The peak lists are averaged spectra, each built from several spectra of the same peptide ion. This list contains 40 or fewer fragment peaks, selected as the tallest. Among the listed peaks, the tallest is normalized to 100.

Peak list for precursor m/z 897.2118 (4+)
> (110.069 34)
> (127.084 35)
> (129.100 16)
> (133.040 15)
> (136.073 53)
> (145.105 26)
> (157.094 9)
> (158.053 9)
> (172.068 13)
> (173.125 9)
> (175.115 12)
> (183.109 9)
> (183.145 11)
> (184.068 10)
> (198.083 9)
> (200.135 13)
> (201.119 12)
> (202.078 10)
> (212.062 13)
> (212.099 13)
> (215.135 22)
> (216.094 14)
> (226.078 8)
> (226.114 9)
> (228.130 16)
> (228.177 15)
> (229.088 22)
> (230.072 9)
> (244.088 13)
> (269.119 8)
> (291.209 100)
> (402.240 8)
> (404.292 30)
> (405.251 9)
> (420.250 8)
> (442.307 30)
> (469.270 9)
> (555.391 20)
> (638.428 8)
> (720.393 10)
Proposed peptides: {"(+144.10)-IALITETC(+57.02)LADC(+57.02)LGNNNIDASIDYNNK(+144.10)K(+144.10)": "60%"}
Marked peaks: 291.209 y1, 136.073 Imm-Y, 442.307 b3, 555.391 b4, 133.040 Imm-C(cam), 469.270 y5-NH3^2, 638.428 b5-H2O

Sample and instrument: In terms of species, the sample is from Plasmodium falciparum. Fragment ions were generated by HCD.